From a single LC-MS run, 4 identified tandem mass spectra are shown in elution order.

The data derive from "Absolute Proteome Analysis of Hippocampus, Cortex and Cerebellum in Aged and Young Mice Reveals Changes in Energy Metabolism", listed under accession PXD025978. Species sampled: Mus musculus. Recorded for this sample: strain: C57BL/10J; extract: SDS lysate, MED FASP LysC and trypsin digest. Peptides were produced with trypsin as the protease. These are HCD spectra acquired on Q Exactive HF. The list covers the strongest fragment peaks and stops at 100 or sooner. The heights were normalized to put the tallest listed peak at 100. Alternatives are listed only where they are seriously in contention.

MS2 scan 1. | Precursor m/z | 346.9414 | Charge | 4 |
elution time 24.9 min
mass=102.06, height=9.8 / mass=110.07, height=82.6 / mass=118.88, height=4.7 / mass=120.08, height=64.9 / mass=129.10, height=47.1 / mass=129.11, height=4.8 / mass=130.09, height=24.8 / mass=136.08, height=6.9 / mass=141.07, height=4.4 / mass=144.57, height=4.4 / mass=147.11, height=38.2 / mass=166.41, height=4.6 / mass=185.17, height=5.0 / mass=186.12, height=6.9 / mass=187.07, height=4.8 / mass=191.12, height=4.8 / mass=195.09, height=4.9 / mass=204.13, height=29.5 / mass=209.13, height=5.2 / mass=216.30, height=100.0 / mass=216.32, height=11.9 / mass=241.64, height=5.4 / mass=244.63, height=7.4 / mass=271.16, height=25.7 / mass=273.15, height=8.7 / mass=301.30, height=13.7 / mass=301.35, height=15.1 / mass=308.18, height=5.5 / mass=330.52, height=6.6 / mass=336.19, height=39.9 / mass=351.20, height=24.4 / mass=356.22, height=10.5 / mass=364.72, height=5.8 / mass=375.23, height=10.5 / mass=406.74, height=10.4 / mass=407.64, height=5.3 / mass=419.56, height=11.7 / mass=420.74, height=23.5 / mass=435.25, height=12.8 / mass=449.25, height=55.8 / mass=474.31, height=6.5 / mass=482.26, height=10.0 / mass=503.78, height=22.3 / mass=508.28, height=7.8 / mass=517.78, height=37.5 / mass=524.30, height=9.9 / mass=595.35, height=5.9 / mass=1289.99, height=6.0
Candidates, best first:
  RIRDLGEGHFGK	0.99
Peak identities:
102.06: imm. E
110.07: imm. H
120.08: imm. F
129.10: y1-H2O
130.09: y1-NH3
147.11: y1
186.12: y2-H2O
187.07: int. GE
195.09: int. GH
204.13: y2
244.63: y4^2
271.16: b4^2
273.15: y5^2
351.20: y3
356.22: b6^2
420.74: b7^2
449.25: b8^2
517.78: b9^2
524.30: b4-NH3

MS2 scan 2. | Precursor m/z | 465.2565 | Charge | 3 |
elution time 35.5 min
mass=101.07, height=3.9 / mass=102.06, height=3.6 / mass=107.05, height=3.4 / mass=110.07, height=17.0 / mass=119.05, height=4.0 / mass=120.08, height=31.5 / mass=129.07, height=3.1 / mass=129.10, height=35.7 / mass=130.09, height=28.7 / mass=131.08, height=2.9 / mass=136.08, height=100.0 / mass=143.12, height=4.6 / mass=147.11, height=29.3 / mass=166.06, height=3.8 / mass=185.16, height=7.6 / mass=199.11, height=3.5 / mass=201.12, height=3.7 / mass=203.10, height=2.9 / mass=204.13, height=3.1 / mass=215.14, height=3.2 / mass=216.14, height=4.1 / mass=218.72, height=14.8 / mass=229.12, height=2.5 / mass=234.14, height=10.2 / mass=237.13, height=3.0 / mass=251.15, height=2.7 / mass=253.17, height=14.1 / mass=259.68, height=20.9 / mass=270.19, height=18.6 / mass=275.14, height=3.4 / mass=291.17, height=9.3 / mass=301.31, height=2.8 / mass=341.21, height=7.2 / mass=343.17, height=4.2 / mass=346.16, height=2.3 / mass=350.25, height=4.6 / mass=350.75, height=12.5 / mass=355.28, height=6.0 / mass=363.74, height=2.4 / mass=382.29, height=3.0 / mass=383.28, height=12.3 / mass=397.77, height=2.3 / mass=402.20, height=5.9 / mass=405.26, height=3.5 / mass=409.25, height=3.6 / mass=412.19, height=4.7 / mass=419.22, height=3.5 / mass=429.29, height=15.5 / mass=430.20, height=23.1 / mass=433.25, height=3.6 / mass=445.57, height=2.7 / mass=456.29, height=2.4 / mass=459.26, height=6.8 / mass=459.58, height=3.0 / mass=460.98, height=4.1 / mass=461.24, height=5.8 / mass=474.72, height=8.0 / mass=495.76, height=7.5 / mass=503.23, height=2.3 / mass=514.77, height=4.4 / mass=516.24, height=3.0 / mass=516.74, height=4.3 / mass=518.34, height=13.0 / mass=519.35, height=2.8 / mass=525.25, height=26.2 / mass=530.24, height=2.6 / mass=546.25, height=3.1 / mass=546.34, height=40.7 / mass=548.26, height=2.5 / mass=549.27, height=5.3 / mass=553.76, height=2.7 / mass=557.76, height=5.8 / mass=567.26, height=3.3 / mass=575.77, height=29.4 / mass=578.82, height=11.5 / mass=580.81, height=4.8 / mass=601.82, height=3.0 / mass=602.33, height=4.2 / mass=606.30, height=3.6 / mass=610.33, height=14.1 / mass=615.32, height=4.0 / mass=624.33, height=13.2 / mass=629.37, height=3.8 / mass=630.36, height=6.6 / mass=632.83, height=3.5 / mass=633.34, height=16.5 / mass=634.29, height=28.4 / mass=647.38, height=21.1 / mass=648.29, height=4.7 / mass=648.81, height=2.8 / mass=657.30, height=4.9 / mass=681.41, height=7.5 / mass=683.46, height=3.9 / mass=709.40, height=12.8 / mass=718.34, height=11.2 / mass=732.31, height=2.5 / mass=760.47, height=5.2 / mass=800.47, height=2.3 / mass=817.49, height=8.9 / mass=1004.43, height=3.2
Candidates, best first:
  RGESFGISRIGSK	0.99
Peak identities:
102.06: imm. E
120.08: imm. F
129.10: y1-H2O
130.09: y1-NH3
147.11: y1
216.14: y2-H2O
234.14: y2
291.17: y3
343.17: b3
409.25: y8^2
412.19: b4-H2O
430.20: b4
459.26: parent-H2O^3
459.58: parent-NH3^3
495.76: b9^2
580.81: b11^2
606.30: a6
615.32: b12-H2O^2
624.33: b12^2
629.37: y6-H2O
634.29: b6
647.38: y6
760.47: y7
800.47: y8-NH3
817.49: y8

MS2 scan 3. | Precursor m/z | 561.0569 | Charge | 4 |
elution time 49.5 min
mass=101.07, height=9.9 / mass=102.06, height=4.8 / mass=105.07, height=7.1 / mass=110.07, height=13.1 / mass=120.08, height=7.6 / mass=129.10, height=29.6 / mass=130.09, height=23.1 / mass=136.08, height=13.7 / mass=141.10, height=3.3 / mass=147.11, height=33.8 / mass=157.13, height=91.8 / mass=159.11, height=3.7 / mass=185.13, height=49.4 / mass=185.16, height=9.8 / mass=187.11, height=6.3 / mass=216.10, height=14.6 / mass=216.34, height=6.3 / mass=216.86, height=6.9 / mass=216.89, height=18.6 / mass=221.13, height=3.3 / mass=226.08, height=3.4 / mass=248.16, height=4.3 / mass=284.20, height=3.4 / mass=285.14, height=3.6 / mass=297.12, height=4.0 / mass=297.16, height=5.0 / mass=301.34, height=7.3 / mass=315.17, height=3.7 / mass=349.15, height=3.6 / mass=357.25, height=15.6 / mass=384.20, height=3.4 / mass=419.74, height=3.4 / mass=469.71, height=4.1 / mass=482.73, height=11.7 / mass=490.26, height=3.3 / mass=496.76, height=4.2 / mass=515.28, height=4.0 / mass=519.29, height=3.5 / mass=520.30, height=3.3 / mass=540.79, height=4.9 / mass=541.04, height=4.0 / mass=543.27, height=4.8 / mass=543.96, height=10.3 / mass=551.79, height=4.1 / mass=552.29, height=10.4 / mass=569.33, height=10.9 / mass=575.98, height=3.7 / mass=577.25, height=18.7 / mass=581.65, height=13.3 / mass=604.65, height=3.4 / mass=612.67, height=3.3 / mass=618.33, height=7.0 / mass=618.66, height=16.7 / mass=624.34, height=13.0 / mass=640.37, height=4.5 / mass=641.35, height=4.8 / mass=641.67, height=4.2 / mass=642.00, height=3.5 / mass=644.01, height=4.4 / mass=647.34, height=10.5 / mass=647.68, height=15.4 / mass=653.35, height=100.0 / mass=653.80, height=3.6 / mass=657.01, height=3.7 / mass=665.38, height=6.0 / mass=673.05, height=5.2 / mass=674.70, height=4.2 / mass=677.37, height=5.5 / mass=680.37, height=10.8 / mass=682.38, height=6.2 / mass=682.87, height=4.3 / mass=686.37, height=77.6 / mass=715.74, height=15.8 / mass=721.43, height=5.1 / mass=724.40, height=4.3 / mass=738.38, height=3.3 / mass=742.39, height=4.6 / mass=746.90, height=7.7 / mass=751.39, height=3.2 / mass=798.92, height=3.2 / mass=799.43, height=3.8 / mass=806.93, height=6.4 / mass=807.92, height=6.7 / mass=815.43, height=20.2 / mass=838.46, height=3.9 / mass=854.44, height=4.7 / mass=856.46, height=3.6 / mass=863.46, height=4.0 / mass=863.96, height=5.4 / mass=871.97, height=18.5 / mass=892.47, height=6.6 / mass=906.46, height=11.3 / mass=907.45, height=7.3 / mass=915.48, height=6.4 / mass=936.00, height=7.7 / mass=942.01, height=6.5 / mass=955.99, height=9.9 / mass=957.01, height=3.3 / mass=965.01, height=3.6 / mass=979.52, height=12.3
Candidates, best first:
  ALVSQLHERAQYVRLGGSEK	0.90
Peak identities:
101.07: imm. Q
102.06: imm. E
110.07: imm. H
129.10: y1-H2O
130.09: y1-NH3
136.08: imm. Y
147.11: y1
157.13: a2
159.11: int. VS-CO
185.13: b2
187.11: int. VS
216.10: int. SQ
284.20: b3
297.16: int. VSQ-H2O
315.17: int. VSQ
490.26: y17^4
543.96: y14^3
581.65: y15^3
624.34: y16^3
653.35: y17^3
682.38: y12^2
686.37: y18^3
738.38: y13-NH3^2
746.90: y13^2
815.43: y14^2
863.46: y15-NH3^2
863.96: y15-NH3^2 isotope
871.97: y15^2
936.00: y16^2
979.52: y17^2

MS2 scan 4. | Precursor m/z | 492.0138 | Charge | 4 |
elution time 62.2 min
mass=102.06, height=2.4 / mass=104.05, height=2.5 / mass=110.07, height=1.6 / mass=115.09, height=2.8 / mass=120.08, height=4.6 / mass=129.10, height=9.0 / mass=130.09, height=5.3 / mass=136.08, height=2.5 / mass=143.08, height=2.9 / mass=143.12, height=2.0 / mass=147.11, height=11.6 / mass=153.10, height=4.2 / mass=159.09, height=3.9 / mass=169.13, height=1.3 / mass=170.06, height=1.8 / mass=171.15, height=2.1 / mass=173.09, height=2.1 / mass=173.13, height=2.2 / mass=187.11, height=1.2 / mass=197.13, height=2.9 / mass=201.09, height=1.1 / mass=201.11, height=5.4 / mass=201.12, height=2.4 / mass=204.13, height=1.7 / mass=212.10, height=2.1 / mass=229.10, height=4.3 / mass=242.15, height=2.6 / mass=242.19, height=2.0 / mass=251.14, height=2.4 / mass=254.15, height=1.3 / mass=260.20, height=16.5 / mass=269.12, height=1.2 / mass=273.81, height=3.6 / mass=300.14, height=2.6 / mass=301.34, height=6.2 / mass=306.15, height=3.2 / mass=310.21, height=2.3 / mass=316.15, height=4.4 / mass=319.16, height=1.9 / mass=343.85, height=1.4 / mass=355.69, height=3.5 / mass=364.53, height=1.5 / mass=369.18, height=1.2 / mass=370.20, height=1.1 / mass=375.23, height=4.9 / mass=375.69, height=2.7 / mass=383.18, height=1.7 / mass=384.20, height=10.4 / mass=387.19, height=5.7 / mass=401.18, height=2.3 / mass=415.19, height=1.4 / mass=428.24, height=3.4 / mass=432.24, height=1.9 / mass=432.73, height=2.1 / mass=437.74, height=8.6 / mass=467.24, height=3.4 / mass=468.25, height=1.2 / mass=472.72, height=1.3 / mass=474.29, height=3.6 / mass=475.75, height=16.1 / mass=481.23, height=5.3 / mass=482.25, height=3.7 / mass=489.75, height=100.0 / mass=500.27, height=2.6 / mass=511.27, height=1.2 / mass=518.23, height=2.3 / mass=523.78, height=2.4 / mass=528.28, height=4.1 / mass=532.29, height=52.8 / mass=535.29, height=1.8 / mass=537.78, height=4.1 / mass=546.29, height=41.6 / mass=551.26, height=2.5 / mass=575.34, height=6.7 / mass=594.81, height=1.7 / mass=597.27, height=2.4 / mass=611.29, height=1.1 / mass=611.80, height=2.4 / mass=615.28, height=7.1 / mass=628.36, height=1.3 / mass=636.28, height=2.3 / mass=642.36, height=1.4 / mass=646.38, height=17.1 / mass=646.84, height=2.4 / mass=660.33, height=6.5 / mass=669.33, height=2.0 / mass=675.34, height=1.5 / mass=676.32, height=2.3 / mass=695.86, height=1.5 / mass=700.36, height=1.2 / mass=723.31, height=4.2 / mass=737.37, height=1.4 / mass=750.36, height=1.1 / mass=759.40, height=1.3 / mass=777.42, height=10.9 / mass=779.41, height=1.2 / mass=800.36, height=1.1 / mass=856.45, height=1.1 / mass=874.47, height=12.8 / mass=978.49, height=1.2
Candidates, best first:
  RRDAPNGPNLPMATVDIK	0.99
Peak identities:
104.05: imm. M
129.10: y1-H2O
130.09: y1-NH3
147.11: y1
173.09: int. AT
173.13: int. TV-CO
201.11: int. PM-CO
201.12: int. TV
212.10: int. PN
229.10: int. PM
242.19: y2-H2O
260.20: y2
269.12: int. PNG
300.14: int. PMA
316.15: int. TVD
355.69: b6^2
364.53: b10^3
375.23: y3
375.69: b7-NH3^2
384.20: b7^2
387.19: int. ATVD
401.18: int. PMAT
428.24: b3
432.73: b8^2
437.74: y8^2
474.29: y4
481.23: b9-NH3^2
482.25: b4-NH3
489.75: b9^2
537.78: b10-NH3^2
546.29: b10^2
575.34: y5
594.81: b11^2
615.28: int. PMATVD
628.36: y6-H2O
646.38: y6
660.33: b12^2
695.86: b13^2
737.37: b14-H2O^2
750.36: b7-NH3
777.42: y7
856.45: y8-H2O
874.47: y8
978.49: b9